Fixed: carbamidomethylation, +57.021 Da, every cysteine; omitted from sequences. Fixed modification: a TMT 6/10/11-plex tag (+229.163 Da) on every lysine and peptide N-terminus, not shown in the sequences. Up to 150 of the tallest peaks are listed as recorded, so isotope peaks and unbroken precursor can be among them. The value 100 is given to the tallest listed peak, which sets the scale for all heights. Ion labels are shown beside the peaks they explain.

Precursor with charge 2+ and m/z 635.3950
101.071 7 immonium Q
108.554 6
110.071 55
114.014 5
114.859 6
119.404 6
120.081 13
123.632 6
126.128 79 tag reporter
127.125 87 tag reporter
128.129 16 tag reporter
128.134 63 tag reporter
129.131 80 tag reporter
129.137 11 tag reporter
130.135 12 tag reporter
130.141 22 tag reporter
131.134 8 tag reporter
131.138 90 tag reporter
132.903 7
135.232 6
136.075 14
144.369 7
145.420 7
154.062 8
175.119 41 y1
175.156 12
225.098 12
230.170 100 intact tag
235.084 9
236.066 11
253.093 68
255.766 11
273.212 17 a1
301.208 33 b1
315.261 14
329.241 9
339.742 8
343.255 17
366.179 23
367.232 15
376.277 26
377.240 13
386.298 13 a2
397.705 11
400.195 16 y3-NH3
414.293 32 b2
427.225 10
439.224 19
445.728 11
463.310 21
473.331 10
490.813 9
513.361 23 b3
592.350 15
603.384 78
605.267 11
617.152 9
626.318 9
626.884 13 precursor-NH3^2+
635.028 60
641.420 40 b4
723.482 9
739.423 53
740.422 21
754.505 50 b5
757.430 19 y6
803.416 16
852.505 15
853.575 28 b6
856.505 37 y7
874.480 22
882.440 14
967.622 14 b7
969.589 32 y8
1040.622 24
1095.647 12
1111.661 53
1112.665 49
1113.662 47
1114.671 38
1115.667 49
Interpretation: AIVQLVNQR (very high)
Modifications: only the fixed ones
Theoretical neutral mass: 1268.7768 Da
Precursor error: -1.0 ppm
Matched intensity: 47%
Cleavages seen: 8 of 8
Observed mass: 1268.775 Da

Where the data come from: Origin (species): Felis catus. The sample: material: kidney medulla. Peptides were produced with trypsin as the protease. Instrument = Orbitrap Fusion Lumos.